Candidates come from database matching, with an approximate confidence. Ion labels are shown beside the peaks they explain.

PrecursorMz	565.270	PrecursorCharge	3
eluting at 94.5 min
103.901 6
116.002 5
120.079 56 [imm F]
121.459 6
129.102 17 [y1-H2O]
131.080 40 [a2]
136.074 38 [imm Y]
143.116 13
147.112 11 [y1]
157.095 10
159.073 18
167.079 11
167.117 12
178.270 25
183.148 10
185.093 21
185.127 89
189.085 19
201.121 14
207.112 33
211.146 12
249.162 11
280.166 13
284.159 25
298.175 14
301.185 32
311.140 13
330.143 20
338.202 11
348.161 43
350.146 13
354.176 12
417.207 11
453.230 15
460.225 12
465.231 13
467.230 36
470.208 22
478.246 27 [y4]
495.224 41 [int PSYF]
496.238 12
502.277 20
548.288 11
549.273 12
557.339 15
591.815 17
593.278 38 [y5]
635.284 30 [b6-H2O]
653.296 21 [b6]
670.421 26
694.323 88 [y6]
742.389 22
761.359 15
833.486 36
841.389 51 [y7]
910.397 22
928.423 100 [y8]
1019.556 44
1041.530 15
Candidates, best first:
1. SAPSYFISFTDETTK: 0.99
Chemical formula: C77H112N16O27 | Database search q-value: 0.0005 | Measured neutral mass: 1692.788 Da

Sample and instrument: Recorded for this sample: organism: Saccharomyces cerevisiae. Proteolysis: trypsin. MS2 fragmentation method: HCD.